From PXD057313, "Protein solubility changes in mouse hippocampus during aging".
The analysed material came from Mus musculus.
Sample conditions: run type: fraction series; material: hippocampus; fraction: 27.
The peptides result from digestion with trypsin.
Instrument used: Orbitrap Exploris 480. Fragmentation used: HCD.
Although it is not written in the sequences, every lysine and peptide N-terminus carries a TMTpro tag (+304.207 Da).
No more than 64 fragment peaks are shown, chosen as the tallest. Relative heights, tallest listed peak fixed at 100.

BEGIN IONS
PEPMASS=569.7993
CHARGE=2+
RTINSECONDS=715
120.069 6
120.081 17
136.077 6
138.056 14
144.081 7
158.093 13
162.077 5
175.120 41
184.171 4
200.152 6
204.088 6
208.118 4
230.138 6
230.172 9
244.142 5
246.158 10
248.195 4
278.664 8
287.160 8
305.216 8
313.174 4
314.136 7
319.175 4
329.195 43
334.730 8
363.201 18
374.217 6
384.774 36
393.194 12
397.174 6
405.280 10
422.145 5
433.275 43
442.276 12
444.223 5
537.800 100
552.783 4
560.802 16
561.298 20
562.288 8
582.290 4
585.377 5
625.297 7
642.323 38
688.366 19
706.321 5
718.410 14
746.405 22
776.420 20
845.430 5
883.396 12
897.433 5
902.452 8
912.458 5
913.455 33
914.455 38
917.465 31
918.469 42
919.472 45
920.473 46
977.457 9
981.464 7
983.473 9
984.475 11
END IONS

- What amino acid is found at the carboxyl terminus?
  R, arginine.

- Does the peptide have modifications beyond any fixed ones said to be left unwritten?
  Yes, modified as follows: oxidation on M5.

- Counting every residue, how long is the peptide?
  Its length is 7 residues.

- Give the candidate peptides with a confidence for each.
  QPTDM(ox)AR, probability 98%

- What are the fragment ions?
  158.093: y1-NH3; 175.120: y1; 246.158: y2; 305.216: cleaved tag; 329.195: y3-CH4SO; 393.194: y3; 405.280: a1; 433.275: b1; 444.223: y4-CH4SO; 537.800: prec-CH4SO++; 642.323: y6-CH4SO; 706.321: y6; 718.410: a4; 746.405: b4

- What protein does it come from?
  Calcium-dependent secretion activator 1 (Cadps, Q80TJ1), residues 135 to 141; the same sequence is also encoded elsewhere (other genes: 1).